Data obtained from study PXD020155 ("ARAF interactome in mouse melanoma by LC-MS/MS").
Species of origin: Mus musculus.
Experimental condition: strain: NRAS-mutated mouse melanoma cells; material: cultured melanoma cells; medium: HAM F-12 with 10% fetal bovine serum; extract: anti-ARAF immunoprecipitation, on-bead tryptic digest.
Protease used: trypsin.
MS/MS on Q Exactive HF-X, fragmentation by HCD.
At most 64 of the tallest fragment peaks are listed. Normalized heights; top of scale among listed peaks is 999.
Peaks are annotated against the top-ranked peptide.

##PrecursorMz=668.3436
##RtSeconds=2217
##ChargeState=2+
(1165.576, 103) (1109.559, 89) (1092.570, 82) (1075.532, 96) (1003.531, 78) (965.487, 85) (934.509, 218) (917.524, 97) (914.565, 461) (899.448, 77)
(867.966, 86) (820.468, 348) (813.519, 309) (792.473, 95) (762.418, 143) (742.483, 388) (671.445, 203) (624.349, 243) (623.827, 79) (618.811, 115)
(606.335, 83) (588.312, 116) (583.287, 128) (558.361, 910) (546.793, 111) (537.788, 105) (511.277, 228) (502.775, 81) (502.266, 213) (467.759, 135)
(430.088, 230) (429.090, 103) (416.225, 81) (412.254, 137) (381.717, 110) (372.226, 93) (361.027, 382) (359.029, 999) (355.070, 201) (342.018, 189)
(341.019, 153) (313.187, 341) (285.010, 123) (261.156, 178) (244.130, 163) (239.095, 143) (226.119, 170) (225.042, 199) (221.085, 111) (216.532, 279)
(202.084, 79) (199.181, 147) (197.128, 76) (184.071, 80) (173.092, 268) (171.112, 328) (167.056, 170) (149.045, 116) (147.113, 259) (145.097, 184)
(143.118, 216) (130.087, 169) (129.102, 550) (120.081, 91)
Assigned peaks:
147.113 y1
261.156 y2
965.487 y7
1165.576 y9
583.287 y9(2+)
618.811 y10(2+)
171.112 b2
1075.532 b9
129.102 y1-18
130.087 y1-17
244.130 y2-17
143.118 a2
120.081 imm F
Proposed peptide: VAAEWRNTFNK (near certain)
Mods: none
Chemical formula: C60H90N18O17
Monoisotopic mass: 1334.6731 Da
Matched intensity: 20%
Bonds covered: 5 of 10
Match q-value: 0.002
From protein: 2-oxoglutarate dehydrogenase-like, mitochondrial (Ogdhl, E9Q7L0)
Protein positions: 495-505
Neutral mass: 1334.673 Da